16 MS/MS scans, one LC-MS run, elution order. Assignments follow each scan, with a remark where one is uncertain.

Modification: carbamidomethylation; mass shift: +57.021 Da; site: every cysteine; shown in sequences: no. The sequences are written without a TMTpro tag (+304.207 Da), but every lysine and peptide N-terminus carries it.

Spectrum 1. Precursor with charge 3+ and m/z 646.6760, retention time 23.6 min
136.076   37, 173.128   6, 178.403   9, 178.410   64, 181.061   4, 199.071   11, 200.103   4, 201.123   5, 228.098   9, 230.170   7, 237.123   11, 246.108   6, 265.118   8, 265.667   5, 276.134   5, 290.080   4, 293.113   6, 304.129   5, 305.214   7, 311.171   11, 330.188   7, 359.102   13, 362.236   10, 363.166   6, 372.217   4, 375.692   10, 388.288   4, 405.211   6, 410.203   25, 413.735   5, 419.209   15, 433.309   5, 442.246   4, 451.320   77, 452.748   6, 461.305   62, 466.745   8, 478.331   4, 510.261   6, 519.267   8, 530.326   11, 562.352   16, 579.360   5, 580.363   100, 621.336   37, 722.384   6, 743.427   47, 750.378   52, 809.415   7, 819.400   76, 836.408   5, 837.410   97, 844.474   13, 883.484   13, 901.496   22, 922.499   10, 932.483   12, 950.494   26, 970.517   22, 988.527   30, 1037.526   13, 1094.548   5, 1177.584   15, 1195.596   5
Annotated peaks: nothing assigned
Top hit: unidentified

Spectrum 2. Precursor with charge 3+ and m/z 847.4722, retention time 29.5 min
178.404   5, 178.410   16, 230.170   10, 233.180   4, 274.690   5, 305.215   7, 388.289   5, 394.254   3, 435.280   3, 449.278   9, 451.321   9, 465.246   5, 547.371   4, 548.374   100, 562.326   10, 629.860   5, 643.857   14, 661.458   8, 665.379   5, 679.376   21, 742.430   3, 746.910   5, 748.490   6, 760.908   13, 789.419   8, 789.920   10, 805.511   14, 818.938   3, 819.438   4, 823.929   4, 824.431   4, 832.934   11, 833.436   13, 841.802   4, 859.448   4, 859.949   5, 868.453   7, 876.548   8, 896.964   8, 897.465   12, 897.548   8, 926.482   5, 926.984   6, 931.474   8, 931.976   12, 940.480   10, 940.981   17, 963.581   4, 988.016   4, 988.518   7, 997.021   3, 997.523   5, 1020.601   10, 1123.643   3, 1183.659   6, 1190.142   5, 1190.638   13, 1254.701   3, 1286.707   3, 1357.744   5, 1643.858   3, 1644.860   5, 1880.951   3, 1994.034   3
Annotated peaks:
| m/z | ion |
|---|---|
| 451.32 | y1 +K |
| 548.37 | y2 +P |
| 274.69 | y2^2 |
| 661.46 | y3 +L |
| 748.49 | y4 +S |
| 805.51 | y5 +G |
| 876.55 | y6 +A |
| 963.58 | y7 +S |
| 1020.60 | y8 +G |
| 1183.66 | y9 +Y |
| 1254.70 | y10 +A |
| 1643.86 | y13 +PEY |
| 465.25 | b1 +C |
| 897.55 | b2 +K |
| 449.28 | b2^2 |
| 1123.64 | b4 +PE |
| 562.33 | b4^2 |
| 1286.71 | b5 +Y |
| 643.86 | b5^2 |
| 1357.74 | b6 +A |
| 679.38 | b6^2 |
| 760.91 | b7^2 +Y |
| 789.42 | b8^2 +G |
| 832.93 | b9^2 +S |
| 868.45 | b10^2 +A |
| 896.96 | b11^2 +G |
| 940.48 | b12^2 +S |
| 997.02 | b13^2 +L |
| 394.25 | y5-H2O^2 |
| 823.93 | b9-H2O^2 |
| 859.45 | b10-H2O^2 |
| 931.47 | b12-H2O^2 |
| 988.02 | b13-H2O^2 |
| 988.52 | b13-NH3^2 |
| 841.80 | precursor-NH3^3 |
| 305.22 | cleaved tag |
| 789.92 | b8^2 isotope |
| 824.43 | b9-H2O^2 isotope |
| 833.44 | b9^2 isotope |
| 859.95 | b10-H2O^2 isotope |
| 897.47 | b11^2 isotope |
| 931.98 | b12-H2O^2 isotope |
| 940.98 | b12^2 isotope |
| 997.52 | b13^2 isotope |
| 1644.86 | y13 isotope |
Top hit: CKPEYAYGSAGSLPK - confident
Share of listed intensity explained: 80% | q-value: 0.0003

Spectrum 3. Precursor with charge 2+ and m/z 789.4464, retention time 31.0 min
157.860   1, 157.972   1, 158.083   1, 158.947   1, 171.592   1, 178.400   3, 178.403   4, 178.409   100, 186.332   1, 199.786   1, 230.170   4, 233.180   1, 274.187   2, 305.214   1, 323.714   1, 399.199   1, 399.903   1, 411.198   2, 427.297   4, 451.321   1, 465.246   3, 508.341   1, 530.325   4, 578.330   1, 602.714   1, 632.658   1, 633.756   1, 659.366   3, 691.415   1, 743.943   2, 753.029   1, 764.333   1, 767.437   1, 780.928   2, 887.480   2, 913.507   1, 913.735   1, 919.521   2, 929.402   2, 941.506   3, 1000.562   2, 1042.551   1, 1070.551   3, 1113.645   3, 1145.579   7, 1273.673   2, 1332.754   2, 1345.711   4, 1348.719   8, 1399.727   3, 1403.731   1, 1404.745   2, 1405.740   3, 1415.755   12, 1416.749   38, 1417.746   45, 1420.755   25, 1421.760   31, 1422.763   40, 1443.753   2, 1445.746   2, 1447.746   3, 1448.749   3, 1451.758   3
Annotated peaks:
| m/z | ion |
|---|---|
| 451.32 | y1 +K |
| 508.34 | y2 +G |
| 659.37 | y3 +E(na) |
| 887.48 | y5 +VE |
| 1000.56 | y6 +I |
| 1113.65 | y7 +I |
| 465.25 | b1 +C |
| 578.33 | b2 +I |
| 691.42 | b3 +I |
| 919.52 | b5 +VE |
| 1070.55 | b6 +E(na) |
| 1042.55 | a6 |
| 780.93 | precursor-NH3^2 |
| 305.21 | cleaved tag |
Top hit: CIIVEEGK plus a sodium ion in place of a proton (+21.982 Da), site not determined - possible

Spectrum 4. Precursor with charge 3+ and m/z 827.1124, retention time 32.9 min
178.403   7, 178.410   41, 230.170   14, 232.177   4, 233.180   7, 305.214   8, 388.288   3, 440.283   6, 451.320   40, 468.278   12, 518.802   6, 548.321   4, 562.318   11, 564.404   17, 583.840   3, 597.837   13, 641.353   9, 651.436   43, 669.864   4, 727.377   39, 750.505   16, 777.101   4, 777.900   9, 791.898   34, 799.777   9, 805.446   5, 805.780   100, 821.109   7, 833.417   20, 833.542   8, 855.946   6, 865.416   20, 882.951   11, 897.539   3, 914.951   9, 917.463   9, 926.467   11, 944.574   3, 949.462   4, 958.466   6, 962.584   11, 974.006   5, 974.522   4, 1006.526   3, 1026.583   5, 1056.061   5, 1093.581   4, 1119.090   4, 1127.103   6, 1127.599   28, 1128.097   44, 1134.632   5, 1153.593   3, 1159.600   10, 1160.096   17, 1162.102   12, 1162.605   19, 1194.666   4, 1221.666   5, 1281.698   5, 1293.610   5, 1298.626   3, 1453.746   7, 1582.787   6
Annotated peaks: nothing assigned
Top hit: unassigned

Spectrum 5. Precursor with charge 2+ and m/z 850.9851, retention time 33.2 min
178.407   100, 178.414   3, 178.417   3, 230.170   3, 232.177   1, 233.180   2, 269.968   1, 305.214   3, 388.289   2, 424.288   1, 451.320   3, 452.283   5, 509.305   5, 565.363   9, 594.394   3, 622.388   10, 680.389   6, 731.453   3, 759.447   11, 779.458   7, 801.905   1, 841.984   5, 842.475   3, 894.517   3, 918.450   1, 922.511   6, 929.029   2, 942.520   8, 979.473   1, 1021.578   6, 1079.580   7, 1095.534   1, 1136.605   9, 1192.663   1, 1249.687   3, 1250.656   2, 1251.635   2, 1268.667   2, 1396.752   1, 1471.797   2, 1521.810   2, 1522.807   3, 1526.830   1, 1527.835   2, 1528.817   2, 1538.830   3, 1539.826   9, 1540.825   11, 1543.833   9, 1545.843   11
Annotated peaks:
| m/z | ion |
|---|---|
| 451.32 | y1 +K |
| 565.36 | y2 +N |
| 680.39 | y3 +D |
| 779.46 | y4 +V |
| 942.52 | y5 +Y |
| 1079.58 | y6 +H |
| 1192.66 | y7 +L |
| 1249.69 | y8 +G |
| 452.28 | b1 +F |
| 509.31 | b2 +G |
| 622.39 | b3 +L |
| 759.45 | b4 +H |
| 922.51 | b5 +Y |
| 1021.58 | b6 +V |
| 1136.61 | b7 +D |
| 1250.66 | b8 +N |
| 424.29 | a1 |
| 594.39 | a3 |
| 731.45 | a4 |
| 894.52 | a5 |
| 841.98 | precursor-H2O^2 |
| 842.48 | precursor-NH3^2 |
| 305.21 | cleaved tag |
Top hit: FGLHYVDNK - confident
Share of listed intensity explained: 39% | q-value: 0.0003

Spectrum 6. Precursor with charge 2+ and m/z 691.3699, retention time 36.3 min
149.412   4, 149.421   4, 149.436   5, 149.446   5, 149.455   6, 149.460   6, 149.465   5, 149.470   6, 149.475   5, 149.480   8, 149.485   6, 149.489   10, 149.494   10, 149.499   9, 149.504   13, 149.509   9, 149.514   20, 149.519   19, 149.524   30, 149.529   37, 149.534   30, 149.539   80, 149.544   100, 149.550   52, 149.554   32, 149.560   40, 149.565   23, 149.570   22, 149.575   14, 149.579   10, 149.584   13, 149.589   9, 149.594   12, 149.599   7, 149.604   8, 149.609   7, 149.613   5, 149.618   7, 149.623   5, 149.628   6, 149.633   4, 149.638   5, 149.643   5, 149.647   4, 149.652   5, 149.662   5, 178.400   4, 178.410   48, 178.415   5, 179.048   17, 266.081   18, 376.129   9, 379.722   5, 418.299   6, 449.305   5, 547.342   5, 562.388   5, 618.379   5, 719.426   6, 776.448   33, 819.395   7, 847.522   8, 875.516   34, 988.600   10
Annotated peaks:
| m/z | ion |
|---|---|
| 179.05 | y1 +C |
| 266.08 | y2 +S |
| 418.30 | b1 +I |
| 547.34 | b2 +E |
| 618.38 | b3 +A |
| 719.43 | b4 +T |
| 776.45 | b5 +G |
| 875.52 | b6 +V |
| 988.60 | b7 +I |
| 376.13 | y3-H2O |
| 847.52 | a6 |
Top hit: IEATGVIQSC - confident
Share of listed intensity explained: 16% | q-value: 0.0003

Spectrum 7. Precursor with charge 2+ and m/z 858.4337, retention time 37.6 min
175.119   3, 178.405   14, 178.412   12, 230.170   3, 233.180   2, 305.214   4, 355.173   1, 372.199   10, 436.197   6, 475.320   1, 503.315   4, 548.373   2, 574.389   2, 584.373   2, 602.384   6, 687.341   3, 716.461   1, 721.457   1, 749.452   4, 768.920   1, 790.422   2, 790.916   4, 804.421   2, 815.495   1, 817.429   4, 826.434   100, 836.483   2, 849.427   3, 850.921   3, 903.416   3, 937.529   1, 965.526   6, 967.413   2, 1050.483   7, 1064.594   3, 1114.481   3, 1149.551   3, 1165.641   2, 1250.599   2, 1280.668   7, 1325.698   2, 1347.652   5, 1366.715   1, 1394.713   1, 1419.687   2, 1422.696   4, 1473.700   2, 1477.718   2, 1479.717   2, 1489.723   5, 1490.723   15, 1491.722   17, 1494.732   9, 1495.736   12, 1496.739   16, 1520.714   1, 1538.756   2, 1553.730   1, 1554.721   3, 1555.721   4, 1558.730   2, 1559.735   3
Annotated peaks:
| m/z | ion |
|---|---|
| 175.12 | y1 +R |
| 436.20 | y3 +NM(ox) |
| 967.41 | y8 |
| 1114.48 | y9 +F |
| 503.32 | b2 +PT |
| 602.38 | b3 +V |
| 749.45 | b4 +F |
| 836.48 | b5 +S |
| 965.53 | b6 +E |
| 1064.59 | b7 +V |
| 1165.64 | b8 +T |
| 1280.67 | b9 +D |
| 1394.71 | b10 +N |
| 372.20 | y3-CH4SO |
| 687.34 | y6-CH4SO |
| 903.42 | y8-CH4SO |
| 1050.48 | y9-CH4SO |
| 1149.55 | y10-CH4SO |
| 1250.60 | y11-CH4SO |
| 584.37 | b3-H2O |
| 475.32 | a2 |
| 574.39 | a3 |
| 721.46 | a4 |
| 937.53 | a6 |
| 1366.72 | a10 |
| 826.43 | precursor-CH4SO^2 |
| 849.43 | precursor-H2O^2 |
| 305.21 | cleaved tag |
Top hit: PTVFSEVTDNM(ox)R - confident
Share of listed intensity explained: 54% | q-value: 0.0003

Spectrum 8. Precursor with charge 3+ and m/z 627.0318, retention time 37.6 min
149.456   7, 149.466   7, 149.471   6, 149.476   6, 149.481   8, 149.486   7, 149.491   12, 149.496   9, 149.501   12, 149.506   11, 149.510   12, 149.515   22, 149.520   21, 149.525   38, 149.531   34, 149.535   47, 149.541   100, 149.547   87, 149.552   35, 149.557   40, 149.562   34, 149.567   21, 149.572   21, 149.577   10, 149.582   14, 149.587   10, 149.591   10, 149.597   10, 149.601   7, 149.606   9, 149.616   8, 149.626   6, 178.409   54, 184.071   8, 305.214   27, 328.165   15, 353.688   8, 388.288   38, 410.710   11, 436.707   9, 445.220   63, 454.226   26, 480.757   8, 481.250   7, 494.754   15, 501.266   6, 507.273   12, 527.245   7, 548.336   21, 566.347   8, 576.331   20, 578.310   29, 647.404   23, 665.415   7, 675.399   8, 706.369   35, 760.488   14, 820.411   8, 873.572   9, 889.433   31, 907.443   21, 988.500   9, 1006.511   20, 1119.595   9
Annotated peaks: nothing assigned
Top hit: none found

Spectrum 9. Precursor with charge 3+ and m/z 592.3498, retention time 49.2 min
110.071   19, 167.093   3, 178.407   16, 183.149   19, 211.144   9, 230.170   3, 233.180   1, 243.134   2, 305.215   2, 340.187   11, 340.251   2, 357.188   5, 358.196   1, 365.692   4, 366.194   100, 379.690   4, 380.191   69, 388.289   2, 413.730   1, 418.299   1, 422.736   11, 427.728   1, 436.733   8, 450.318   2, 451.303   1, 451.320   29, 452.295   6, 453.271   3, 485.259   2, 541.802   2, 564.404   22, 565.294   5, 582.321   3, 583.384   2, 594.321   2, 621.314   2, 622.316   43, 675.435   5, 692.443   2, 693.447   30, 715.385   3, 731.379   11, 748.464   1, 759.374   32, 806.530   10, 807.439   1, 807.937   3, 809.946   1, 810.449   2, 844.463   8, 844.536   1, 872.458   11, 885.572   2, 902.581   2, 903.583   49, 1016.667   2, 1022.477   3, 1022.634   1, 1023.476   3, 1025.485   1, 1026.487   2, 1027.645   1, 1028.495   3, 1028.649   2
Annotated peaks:
| m/z | ion |
|---|---|
| 451.32 | y1 +K |
| 564.40 | y2 +I |
| 693.45 | y3 +E |
| 806.53 | y4 +I |
| 903.58 | y5 +P |
| 452.30 | y5^2 |
| 1016.67 | y6 +L |
| 565.29 | b2 +YD(-h2o) |
| 622.32 | b3 +G |
| 759.37 | b4 +H |
| 380.19 | b4^2 |
| 872.46 | b5 +L |
| 436.73 | b5^2 |
| 485.26 | b6^2 +P |
| 541.80 | b7^2 +I |
| 675.44 | y3-H2O |
| 885.57 | y5-H2O |
| 427.73 | b5-H2O^2 |
| 594.32 | a3 |
| 731.38 | a4 |
| 844.46 | a5 |
| 183.15 | int. LP-CO |
| 211.14 | int. LP |
| 243.13 | int. IE |
| 340.19 | int. PIE |
| 453.27 | int. LPIE |
| 110.07 | imm. H |
| 305.22 | cleaved tag |
Top hit: YD(-h2o)GHLPIEIK - probable
Share of listed intensity explained: 68% | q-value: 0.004

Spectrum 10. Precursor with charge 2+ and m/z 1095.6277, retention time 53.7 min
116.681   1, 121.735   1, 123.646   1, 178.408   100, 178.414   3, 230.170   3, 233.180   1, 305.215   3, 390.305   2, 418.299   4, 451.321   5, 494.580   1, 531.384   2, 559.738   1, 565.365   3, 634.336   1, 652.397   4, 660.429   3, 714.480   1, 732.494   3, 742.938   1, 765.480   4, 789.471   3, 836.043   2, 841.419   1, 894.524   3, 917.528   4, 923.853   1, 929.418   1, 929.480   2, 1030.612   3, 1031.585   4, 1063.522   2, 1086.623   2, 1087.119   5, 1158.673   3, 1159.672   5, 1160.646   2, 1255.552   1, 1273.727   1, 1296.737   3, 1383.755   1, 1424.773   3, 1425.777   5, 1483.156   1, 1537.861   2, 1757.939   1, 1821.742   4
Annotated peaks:
| m/z | ion |
|---|---|
| 451.32 | y1 +K |
| 565.37 | y2 +N |
| 652.40 | y3 +S |
| 765.48 | y4 +I |
| 894.52 | y5 +E |
| 1031.59 | y6 +H |
| 418.30 | b1 +L |
| 531.38 | b2 +L |
| 660.43 | b3 +E |
| 789.47 | b4 +E |
| 917.53 | b5 +Q |
| 1030.61 | b6 +L |
| 1158.67 | b7 +Q |
| 1424.77 | b9 +HE |
| 1537.86 | b10 +I |
| 1383.76 | y9-NH3 |
| 390.31 | a1 |
| 1086.62 | precursor-NH3^2 |
| 305.22 | cleaved tag |
| 1087.12 | precursor-NH3^2 isotope |
| 1159.67 | b7 isotope |
| 1425.78 | b9 isotope |
Top hit: LLEEQLQHEISNK picked at isotope +1 - confident
Share of listed intensity explained: 34% | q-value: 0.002

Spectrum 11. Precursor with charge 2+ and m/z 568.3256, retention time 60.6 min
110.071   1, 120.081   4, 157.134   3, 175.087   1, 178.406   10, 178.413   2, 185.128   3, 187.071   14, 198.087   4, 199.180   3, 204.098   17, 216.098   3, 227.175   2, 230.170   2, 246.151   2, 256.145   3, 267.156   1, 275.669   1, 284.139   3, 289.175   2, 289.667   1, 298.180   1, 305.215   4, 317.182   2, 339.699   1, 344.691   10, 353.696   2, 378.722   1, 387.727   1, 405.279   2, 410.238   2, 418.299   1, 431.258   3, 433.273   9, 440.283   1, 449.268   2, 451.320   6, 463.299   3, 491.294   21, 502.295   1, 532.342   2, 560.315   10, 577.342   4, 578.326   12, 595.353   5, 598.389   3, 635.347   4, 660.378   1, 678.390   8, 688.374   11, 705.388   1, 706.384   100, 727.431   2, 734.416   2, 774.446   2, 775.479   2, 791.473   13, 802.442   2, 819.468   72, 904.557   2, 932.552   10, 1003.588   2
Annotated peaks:
| m/z | ion |
|---|---|
| 204.10 | y2 +AN |
| 317.18 | y3 +L |
| 491.29 | b1 +W |
| 578.33 | b2 +S |
| 706.38 | b3 +Q |
| 819.47 | b4 +L |
| 932.55 | b5 +L |
| 1003.59 | b6 +A |
| 187.07 | y2-NH3 |
| 560.32 | b2-H2O |
| 688.37 | b3-H2O |
| 802.44 | b4-NH3 |
| 463.30 | a1 |
| 678.39 | a3 |
| 791.47 | a4 |
| 904.56 | a5 |
| 157.13 | int. LA-CO |
| 185.13 | int. LA |
| 198.09 | int. SQ-H2O |
| 199.18 | int. LL-CO |
| 216.10 | int. SQ |
| 227.18 | int. LL |
| 305.22 | cleaved tag |
Top hit: WSQLLAN - confident
Share of listed intensity explained: 75% | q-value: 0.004

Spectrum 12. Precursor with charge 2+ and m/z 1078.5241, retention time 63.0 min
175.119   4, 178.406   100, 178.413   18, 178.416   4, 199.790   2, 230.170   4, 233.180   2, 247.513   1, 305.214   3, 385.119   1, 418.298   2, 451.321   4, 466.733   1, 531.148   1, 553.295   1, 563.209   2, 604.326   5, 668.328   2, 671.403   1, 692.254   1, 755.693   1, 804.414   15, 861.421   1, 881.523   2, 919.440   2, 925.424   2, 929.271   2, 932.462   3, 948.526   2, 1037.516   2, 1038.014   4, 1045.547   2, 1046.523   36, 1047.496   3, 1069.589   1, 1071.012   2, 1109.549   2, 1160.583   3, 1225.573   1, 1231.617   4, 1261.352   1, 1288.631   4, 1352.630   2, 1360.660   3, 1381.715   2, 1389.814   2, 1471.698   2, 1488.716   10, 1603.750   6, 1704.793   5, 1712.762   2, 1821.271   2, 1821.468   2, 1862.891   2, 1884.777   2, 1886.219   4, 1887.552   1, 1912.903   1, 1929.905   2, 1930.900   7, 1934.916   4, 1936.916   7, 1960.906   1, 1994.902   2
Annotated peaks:
| m/z | ion |
|---|---|
| 175.12 | y1 +R |
| 804.41 | y5 |
| 919.44 | y6 +D |
| 1047.50 | y7 +Q |
| 1160.58 | y8 +I |
| 1231.62 | y9 +A |
| 1360.66 | y10 +E |
| 1488.72 | y11 +Q |
| 1603.75 | y12 +D |
| 1704.79 | y13 +T |
| 553.30 | b2 +M(ox)T |
| 668.33 | b3 +D |
| 925.42 | b5 +QE |
| 1109.55 | b7 +AI |
| 1352.63 | b9 +QD |
| 1471.70 | y11-NH3 |
| 604.33 | b3-CH4SO |
| 861.42 | b5-CH4SO |
| 932.46 | b6-CH4SO |
| 1045.55 | b7-CH4SO |
| 1288.63 | b9-CH4SO |
| 1046.52 | precursor-CH4SO^2 |
| 305.21 | cleaved tag |
Top hit: M(ox)TDQEAIQDLW(ox)QWR - unlikely or M(ox)TDQEAIQDLWQW(ox)R - unlikely
Same sequence; the site is what is uncertain.

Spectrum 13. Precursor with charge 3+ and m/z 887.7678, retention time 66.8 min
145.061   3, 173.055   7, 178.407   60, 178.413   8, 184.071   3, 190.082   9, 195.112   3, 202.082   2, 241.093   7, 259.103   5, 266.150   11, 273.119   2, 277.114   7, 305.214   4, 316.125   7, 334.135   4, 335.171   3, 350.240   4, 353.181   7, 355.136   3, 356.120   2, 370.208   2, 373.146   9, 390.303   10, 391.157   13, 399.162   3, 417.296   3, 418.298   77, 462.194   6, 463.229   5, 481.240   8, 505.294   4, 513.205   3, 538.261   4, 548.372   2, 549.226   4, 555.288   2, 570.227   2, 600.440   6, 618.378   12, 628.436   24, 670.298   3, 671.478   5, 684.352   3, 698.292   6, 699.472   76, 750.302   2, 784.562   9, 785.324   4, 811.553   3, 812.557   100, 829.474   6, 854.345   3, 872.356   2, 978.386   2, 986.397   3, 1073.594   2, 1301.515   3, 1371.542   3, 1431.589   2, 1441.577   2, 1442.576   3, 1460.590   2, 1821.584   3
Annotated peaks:
| m/z | ion |
|---|---|
| 190.08 | y2 +GN |
| 277.11 | y3 +S |
| 334.14 | y4 +G |
| 391.16 | y5 +G |
| 462.19 | y6 +A |
| 549.23 | y7 +S |
| 750.30 | y10 +GGS |
| 978.39 | y14 |
| 418.30 | b1 +L |
| 628.44 | b3 +PL |
| 699.47 | b4 +A |
| 812.56 | b5 +L |
| 173.06 | y2-NH3 |
| 259.10 | y3-H2O |
| 316.13 | y4-H2O |
| 373.15 | y5-H2O |
| 390.30 | a1 |
| 600.44 | a3 |
| 671.48 | a4 |
| 784.56 | a5 |
| 145.06 | int. SG |
| 184.07 | int. SGG-H2O |
| 195.11 | int. PP |
| 202.08 | int. SGG |
| 266.15 | int. PPA |
| 273.12 | int. SQG |
| 353.18 | int. PPAS |
| 481.24 | int. PPASQ |
| 538.26 | int. PPASQG |
| 305.21 | cleaved tag |
Top hit: LPLALPPASQGCSSGGGGGGSSAGGSGN - probable
Share of listed intensity explained: 71% | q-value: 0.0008

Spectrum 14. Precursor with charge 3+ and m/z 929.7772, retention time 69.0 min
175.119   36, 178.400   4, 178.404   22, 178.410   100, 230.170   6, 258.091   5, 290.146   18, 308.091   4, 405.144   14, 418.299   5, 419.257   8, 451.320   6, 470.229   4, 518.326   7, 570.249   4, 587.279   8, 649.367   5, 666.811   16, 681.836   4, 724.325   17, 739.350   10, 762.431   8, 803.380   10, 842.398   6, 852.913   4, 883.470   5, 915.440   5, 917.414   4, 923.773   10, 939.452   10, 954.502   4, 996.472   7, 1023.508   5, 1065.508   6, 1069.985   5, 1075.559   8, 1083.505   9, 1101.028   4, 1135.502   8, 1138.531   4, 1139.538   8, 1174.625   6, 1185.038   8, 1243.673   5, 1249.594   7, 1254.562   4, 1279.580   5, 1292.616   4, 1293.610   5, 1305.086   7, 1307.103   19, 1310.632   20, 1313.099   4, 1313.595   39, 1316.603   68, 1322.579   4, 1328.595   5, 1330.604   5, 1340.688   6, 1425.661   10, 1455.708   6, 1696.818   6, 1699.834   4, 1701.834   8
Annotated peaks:
| m/z | ion |
|---|---|
| 175.12 | y1 +R |
| 290.15 | y2 +D |
| 587.28 | y5 +PAE |
| 842.40 | y8 +PSA |
| 939.45 | y9 +P |
| 470.23 | y9^2 |
| 996.47 | y10 +G |
| 1083.51 | y11 +S |
| 1310.63 | y13 +QV |
| 724.33 | y14^2 +D(na) |
| 917.41 | y18^2 |
| 1069.99 | y21^2 +SAF |
| 1135.50 | y22^2 +M |
| 1185.04 | y23^2 +V |
| 419.26 | b1 +N |
| 518.33 | b2 +V |
| 649.37 | b3 +M |
| 954.50 | b6 +SAF |
| 1340.69 | b10 |
| 570.25 | y5-NH3 |
| 1292.62 | y13-H2O |
| 1293.61 | y13-NH3 |
| 923.77 | precursor-H2O^3 |
Top hit: NVMSAFGLTDDQVSGPPSAPAEDR and a sodium ion in place of a proton (+21.982 Da), position not fixed by the fragments - probable

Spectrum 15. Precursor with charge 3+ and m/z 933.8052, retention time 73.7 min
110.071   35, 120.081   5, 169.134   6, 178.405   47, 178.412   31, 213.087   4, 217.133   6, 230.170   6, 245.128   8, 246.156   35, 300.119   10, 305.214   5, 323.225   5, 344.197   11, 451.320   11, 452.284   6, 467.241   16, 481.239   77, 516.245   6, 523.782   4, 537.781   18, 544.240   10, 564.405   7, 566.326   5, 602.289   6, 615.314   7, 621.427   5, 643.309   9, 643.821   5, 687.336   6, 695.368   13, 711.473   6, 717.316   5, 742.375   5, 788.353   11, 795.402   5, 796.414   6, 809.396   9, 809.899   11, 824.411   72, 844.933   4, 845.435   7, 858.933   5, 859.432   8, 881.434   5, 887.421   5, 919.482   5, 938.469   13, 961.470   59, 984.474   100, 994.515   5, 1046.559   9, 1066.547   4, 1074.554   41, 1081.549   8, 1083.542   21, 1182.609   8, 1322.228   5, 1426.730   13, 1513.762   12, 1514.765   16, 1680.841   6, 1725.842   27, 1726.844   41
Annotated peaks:
| m/z | ion |
|---|---|
| 246.16 | y2 +AR |
| 602.29 | y6 |
| 717.32 | y7 +S(fo) |
| 788.35 | y8 +A |
| 887.42 | y9 +V |
| 984.47 | y10 +P |
| 1083.54 | y11 +V |
| 1182.61 | y12 +V |
| 1426.73 | y14 +PF |
| 1513.76 | y15 +S |
| 1725.84 | y17 +PD |
| 452.28 | b1 +F |
| 566.33 | b2 +N |
| 695.37 | b3 +E |
| 824.41 | b4 +E |
| 961.47 | b5 +H |
| 481.24 | b5^2 |
| 1074.55 | b6 +I |
| 537.78 | b6^2 |
| 643.82 | b8^2 +PD |
| 687.34 | b9^2 +S |
| 809.40 | b11^2 +PF |
| 858.93 | b12^2 +V |
| 796.41 | a4 |
| 1046.56 | a6 |
| 213.09 | int. PD |
| 217.13 | int. PF-CO |
| 245.13 | int. PF |
| 300.12 | int. PDS |
| 344.20 | int. PFV |
| 544.24 | int. PDSPF |
| 643.31 | int. PDSPFV |
| 110.07 | imm. H |
| 120.08 | imm. F |
| 305.21 | cleaved tag |
| 809.90 | b11^2 isotope |
| 859.43 | b12^2 isotope |
| 1514.77 | y15 isotope |
| 1726.84 | y17 isotope |
Top hit: FNEEHIPDSPFVVPVAS(fo)PSGDAR - probable
Share of listed intensity explained: 77% | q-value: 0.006

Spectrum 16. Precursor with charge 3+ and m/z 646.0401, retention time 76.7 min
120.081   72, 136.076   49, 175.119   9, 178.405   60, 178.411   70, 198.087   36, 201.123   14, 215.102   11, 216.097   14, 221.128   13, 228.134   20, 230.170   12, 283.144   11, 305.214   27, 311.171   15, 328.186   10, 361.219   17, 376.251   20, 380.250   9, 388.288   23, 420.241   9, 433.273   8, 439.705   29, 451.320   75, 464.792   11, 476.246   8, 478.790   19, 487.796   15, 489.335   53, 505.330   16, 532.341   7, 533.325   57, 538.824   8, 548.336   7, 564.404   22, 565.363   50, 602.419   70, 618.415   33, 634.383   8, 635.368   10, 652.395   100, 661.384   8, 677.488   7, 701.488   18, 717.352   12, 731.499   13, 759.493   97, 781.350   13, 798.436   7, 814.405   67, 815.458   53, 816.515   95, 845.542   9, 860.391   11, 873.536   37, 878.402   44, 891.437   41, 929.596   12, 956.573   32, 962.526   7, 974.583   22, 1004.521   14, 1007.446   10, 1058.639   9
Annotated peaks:
| m/z | ion |
|---|---|
| 451.32 | y1 +K |
| 565.36 | y2 +N |
| 652.40 | y3 +S |
| 815.46 | y4 +Y |
| 962.53 | y5 +F |
| 420.24 | b1 +S(fo) |
| 533.33 | b2 +L |
| 759.49 | b4 +II |
| 873.54 | b5 +N |
| 974.58 | b6 +T |
| 548.34 | y2-NH3 |
| 634.38 | y3-H2O |
| 635.37 | y3-NH3 |
| 798.44 | y4-NH3 |
| 956.57 | b6-H2O |
| 505.33 | a2 |
| 618.42 | a3 |
| 731.50 | a4 |
| 845.54 | a5 |
| 198.09 | int. NT-H2O |
| 216.10 | int. NT |
| 228.13 | int. IN |
| 120.08 | imm. F |
| 136.08 | imm. Y |
| 305.21 | cleaved tag |
Top hit: S(fo)LIINTFYSNK - probable
Share of listed intensity explained: 49% | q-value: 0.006

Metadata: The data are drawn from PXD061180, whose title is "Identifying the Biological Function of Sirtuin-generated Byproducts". In terms of species, the sample is from Homo sapiens. Conditions of this sample: strain: HCT116; material: cell lysate; extract: soluble fraction after 48-58 °C heat gradient; multiplexed treatments: water control, O-acetyl-ADP-ribose, ADP-ribose, nicotinamide, NAD, AMP (1 mM each). Enzyme: trypsin. Which instrument and fragmentation? Orbitrap Fusion Lumos and HCD.